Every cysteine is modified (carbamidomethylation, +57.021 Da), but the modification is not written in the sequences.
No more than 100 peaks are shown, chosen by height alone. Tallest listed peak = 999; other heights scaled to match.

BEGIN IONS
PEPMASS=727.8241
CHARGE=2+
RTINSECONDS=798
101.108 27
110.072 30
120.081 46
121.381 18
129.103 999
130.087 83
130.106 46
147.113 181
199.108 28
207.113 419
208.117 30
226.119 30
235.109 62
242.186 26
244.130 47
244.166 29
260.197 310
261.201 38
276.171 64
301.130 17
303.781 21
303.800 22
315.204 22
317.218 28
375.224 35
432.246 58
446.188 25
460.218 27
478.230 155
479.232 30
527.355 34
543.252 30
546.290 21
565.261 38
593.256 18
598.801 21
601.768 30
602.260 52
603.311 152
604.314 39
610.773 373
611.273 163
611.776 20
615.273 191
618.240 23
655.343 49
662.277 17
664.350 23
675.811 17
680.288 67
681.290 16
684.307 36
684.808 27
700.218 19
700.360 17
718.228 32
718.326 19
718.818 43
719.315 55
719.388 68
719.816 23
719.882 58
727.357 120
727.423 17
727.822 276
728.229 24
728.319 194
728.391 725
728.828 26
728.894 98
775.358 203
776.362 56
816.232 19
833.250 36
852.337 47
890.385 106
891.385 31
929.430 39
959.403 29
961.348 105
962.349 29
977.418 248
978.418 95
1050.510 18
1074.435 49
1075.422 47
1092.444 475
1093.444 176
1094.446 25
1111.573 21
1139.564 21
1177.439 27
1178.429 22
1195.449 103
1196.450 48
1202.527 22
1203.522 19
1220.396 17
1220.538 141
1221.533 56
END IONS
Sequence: SFKDSDGDGNGDLK (confidence 99%)
Modified residues: none; Chemical formula: C59H91N17O26; Calculated monoisotopic mass: 1453.6321 Da; Precursor mass error: +1.1 ppm; Intensity explained: 74%; Cleavages seen: 12 of 13; Source protein: Neutral and basic amino acid transport protein rBAT-like (LOC116304662, A0A6P8ITS1); Position in protein: 94-107; Measured neutral mass: 1453.634 Da; Stretches of unproven order: G7-D8
Peak assignments:
101.108: imm. K
120.081: imm. F
129.103: y1-H2O
130.087: y1-NH3
130.106: y1-H2O isotope
147.113: y1
207.113: a2
208.117: a2 isotope
235.109: b2
242.186: y2-H2O
244.130: int KD
260.197: y2
261.201: y2 isotope
276.171: int FK
375.224: y3
432.246: y4
446.188: int KDSD
460.218: b4-H2O
478.230: b4
479.232: b4 isotope
546.290: y5
565.261: b5
601.768: y12-H2O++
602.260: y12-NH3++
603.311: y6
604.314: y6 isotope
610.773: y12++
611.273: y12++ isotope
611.776: y12++ 2nd isotope
662.277: b6-H2O
680.288: b6
681.290: b6 isotope
684.307: y13++
684.808: y13++ isotope
718.818: precursor-H2O++
719.315: precursor-NH3++
719.816: precursor-NH3++ isotope
727.822: precursor++
728.319: precursor++ isotope
775.358: y8
776.362: y8 isotope
852.337: b8
890.385: y9
891.385: y9 isotope
959.403: y10-H2O
977.418: y10
978.418: y10 isotope
1074.435: y11-H2O
1075.422: y11-NH3
1092.444: y11
1093.444: y11 isotope
1094.446: y11 2nd isotope
1177.439: b12-H2O
1195.449: b12
1196.450: b12 isotope
1202.527: y12-H2O
1203.522: y12-H2O isotope
1220.538: y12
1221.533: y12 isotope
Apparently also in the isolation window: RPSSDKEEPIGLK (2+), giving y3 317.218, y5 527.355, b5 543.252, b8 929.430, b10 1139.564

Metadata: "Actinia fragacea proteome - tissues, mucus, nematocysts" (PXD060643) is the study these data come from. The sample material stems from Actinia fragacea. Proteolytic enzyme: trypsin. Measured on Q Exactive HF (HCD).